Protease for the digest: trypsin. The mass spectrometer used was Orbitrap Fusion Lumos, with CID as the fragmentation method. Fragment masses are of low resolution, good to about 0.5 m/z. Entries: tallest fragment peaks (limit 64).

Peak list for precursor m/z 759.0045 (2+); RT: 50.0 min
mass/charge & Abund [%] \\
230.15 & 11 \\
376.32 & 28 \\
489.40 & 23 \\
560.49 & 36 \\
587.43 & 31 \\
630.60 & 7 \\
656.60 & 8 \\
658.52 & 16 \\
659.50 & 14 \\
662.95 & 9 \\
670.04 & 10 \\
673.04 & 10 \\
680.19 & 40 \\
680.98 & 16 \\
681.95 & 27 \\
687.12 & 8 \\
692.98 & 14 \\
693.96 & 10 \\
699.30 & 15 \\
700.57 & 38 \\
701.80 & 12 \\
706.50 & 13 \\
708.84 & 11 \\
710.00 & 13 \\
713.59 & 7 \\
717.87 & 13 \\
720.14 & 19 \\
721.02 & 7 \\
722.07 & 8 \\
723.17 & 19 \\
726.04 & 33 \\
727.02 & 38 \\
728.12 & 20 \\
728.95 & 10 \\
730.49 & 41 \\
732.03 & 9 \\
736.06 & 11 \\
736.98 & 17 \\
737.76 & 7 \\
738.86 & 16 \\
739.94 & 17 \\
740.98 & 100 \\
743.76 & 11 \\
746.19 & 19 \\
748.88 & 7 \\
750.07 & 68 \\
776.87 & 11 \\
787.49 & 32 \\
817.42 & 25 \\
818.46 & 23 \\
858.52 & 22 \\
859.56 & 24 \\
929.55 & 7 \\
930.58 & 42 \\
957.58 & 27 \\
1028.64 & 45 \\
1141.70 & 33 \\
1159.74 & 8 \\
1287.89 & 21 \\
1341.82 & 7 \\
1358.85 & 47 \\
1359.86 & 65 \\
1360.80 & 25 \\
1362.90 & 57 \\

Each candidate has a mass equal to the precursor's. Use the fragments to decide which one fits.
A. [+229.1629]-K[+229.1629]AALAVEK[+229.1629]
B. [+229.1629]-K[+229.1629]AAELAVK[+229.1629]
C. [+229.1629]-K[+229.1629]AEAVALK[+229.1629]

C, i.e. [+229.1629]-K[+229.1629]AEAVALK[+229.1629].

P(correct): 99%
Identified fragments:
- 376.32: y1 +K[+229.1629]
- 489.40: y2 +L
- 560.49: y3 +A
- 659.50: y4 +V
- 730.49: y5 +A
- 859.56: y6 +E
- 930.58: y7 +A
- 587.43: b1 +[+229.1629]-K[+229.1629]
- 658.52: b2 +A
- 787.49: b3 +E
- 858.52: b4 +A
- 957.58: b5 +V
- 1028.64: b6 +A
- 1141.70: b7 +L
- 713.59: y5-NH3
- 630.60: a2
- 929.55: a5
- 750.07: p-H2O^2+